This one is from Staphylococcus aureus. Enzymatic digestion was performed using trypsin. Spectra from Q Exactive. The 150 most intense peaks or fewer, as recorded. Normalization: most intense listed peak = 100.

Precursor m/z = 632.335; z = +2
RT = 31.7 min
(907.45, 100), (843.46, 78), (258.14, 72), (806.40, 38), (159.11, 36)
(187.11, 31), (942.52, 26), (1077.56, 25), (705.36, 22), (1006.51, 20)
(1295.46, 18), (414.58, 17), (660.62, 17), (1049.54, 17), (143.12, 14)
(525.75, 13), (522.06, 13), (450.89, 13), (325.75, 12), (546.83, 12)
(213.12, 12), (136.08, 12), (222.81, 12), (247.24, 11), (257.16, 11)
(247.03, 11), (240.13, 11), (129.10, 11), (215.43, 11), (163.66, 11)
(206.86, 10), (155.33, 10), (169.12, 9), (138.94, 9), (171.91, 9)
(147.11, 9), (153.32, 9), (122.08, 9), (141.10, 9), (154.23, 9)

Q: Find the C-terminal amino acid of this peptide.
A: Lysine (K).

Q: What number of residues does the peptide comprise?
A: Residues: 13.

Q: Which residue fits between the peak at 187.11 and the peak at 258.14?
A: Between the peaks lies a gap of 71.03, matching alanine (A), for which the residue mass is 71.04.

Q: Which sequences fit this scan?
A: SVAVTTTM[+15.9949]GPGVK - 98%

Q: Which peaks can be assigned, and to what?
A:
129.10  y1-H2O
147.11  y1
159.11  a2
187.11  b2
240.13  b3-H2O
258.14  b3
705.36  y7
806.40  y8
843.46  y9-CH4SO
907.45  y9
942.52  y10-CH4SO
1006.51  y10
1077.56  y11